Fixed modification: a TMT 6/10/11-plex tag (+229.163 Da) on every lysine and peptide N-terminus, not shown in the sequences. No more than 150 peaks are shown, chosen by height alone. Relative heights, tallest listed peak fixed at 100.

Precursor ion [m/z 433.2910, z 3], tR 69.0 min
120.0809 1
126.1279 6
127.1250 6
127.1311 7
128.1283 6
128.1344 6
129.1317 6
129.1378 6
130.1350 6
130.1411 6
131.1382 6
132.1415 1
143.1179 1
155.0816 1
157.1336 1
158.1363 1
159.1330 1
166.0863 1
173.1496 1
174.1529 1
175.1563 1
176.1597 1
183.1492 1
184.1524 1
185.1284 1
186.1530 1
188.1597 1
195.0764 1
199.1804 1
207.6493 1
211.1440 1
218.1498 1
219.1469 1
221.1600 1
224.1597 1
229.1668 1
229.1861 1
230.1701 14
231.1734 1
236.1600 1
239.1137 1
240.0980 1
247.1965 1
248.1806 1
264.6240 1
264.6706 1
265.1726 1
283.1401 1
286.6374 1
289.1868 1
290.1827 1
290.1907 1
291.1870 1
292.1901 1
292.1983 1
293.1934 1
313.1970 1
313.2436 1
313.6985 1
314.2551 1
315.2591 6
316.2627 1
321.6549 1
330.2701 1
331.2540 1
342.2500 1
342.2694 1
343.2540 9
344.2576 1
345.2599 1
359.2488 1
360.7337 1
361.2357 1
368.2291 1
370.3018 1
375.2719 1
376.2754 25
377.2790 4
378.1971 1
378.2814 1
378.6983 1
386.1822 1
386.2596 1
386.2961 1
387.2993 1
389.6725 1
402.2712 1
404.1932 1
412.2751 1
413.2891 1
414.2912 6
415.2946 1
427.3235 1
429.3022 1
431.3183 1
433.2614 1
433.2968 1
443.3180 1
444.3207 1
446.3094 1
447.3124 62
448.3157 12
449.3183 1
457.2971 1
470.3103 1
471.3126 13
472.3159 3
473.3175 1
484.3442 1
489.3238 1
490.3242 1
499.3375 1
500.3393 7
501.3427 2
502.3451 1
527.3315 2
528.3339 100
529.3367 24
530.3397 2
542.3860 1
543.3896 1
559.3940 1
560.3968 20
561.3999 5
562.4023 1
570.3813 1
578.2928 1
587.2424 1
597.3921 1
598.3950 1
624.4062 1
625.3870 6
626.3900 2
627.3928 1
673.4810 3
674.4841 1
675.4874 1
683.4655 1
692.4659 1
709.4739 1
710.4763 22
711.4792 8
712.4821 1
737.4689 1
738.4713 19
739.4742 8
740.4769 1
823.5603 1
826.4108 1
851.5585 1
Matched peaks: 126.1279 [reporter] | 127.1250 [reporter] | 127.1311 [reporter] | 128.1283 [reporter] | 128.1344 [reporter] | 129.1317 [reporter] | 129.1378 [reporter] | 130.1350 [reporter] | 130.1411 [reporter] | 131.1382 [reporter] | 132.1415 [reporter isotope] | 155.0816 [internal-GP] | 157.1336 [internal-IA-CO] | 158.1363 [internal-IA-CO isotope] | 183.1492 [internal-PL-CO] | 184.1524 [internal-PL-CO isotope] | 185.1284 [internal-IA] | 211.1440 [internal-PL] | 224.1597 [y2++] | 230.1701 [tag ion] | 231.1734 [tag ion isotope] | 283.1401 [internal-AGGP] | 315.2591 [a1] | 316.2627 [a1 isotope] | 343.2540 [b1] | 344.2576 [b1 isotope] | 345.2599 [b1 2nd isotope] | 359.2488 [y1-NH3] | 376.2754 [y1] | 377.2790 [y1 isotope] | 378.2814 [y1 2nd isotope] | 386.2961 [a2] | 387.2993 [a2 isotope] | 414.2912 [b2] | 415.2946 [b2 isotope] | 429.3022 [y2-H2O] | 443.3180 [a3] | 444.3207 [a3 isotope] | 447.3124 [y2] | 448.3157 [y2 isotope] | 449.3183 [y2 2nd isotope] | 471.3126 [b3] | 472.3159 [b3 isotope] | 473.3175 [b3 2nd isotope] | 500.3393 [a4] | 501.3427 [a4 isotope] | 502.3451 [a4 2nd isotope] | 528.3339 [b4] | 529.3367 [b4 isotope] | 530.3397 [b4 2nd isotope] | 542.3860 [y3-H2O] | 543.3896 [y3-H2O isotope] | 560.3968 [y3] | 561.3999 [y3 isotope] | 562.4023 [y3 2nd isotope] | 597.3921 [a5] | 598.3950 [a5 isotope] | 625.3870 [b5] | 626.3900 [b5 isotope] | 627.3928 [b5 2nd isotope] | 673.4810 [y4] | 674.4841 [y4 isotope] | 675.4874 [y4 2nd isotope] | 710.4763 [a6] | 711.4792 [a6 isotope] | 712.4821 [a6 2nd isotope] | 738.4713 [b6] | 739.4742 [b6 isotope] | 740.4769 [b6 2nd isotope] | 823.5603 [a7] | 851.5585 [b7]
Suggested sequence: IAGGPLIAK
Certainty: 0.99
Lower-ranked matches: -
PTMs: only the fixed ones
Formula: C55[13C]8H110N12[15N]2O14
Theoretical neutral mass: 1296.8535 Da
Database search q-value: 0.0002
Observed mass: 1296.851 Da
Order taken from the database: none

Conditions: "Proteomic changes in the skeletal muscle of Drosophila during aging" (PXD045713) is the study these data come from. In terms of species, the sample is from Drosophila melanogaster. Sample conditions: run type: fraction series; strain: w1118; material: thorax (skeletal muscle), male; mixed conditions: age 1 week and 8 weeks; fraction: 11. Peptides were generated by digestion with trypsin. Fragmentation by HCD; spectra measured on Orbitrap Fusion.